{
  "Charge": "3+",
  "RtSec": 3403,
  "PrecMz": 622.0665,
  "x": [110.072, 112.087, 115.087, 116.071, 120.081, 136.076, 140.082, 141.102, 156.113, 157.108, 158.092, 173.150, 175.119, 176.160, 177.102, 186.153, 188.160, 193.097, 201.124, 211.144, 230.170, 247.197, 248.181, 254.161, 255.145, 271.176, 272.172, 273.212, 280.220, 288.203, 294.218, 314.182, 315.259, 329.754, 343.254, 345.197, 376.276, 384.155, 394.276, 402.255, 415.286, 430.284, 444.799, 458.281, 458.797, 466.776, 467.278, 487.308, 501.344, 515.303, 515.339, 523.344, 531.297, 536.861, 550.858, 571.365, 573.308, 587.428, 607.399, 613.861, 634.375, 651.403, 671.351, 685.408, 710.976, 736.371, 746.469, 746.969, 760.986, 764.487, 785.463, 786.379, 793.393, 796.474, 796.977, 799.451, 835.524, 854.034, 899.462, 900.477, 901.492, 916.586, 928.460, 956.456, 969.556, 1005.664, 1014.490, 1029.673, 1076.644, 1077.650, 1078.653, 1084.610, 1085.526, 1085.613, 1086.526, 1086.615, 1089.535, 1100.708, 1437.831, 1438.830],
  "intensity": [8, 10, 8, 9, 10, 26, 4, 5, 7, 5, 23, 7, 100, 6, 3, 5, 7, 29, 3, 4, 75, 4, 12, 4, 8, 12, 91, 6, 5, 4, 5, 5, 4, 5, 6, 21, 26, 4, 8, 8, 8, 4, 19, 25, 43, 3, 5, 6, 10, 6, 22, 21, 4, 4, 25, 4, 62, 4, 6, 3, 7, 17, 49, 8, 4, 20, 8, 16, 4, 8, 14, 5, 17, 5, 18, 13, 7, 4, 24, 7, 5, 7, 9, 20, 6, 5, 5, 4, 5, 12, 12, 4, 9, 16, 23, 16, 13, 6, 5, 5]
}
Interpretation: (tmt)-K(tmt)VTEIAIQFK(tmt), 99%
Modifications: a TMT 6/10/11-plex tag on the N-terminus, a TMT 6/10/11-plex tag on K1 and a TMT 6/10/11-plex tag on K10
Molecular formula: C79[13C]12H153N16[15N]3O21
Error: -1.4 ppm
Share of listed intensity explained: 25%
Bonds covered: 8 of 9
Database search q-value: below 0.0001
Observed mass: 1863.178 Da
Residues whose order the peaks leave open: V2-T3
Fragment annotation:
120.081,immonium F
230.170,cleaved tag
294.218,b1++
376.276,y1
394.276,b3++
458.797,b4++
515.339,b5++
523.344,y2
550.858,b6++
587.428,b1
607.399,b7++
634.375,y3-NH3
651.403,y3
764.487,y4
835.524,y5
916.586,b4
1029.673,b5
1077.650,y7
1078.653,y7 iso1
1100.708,b6
Likely also present: (tmt)-LDLNNIGVR (2+), giving y1 175.119, b2 458.281, b3 571.365, b4 685.408, y7 785.463, b5 799.451, b7 969.556

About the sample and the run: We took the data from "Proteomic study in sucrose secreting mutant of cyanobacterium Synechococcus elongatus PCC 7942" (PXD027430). Taxon: Synechococcus elongatus PCC 7942 = FACHB-805. Protein cleavage by trypsin. MS instrument: Q Exactive HF.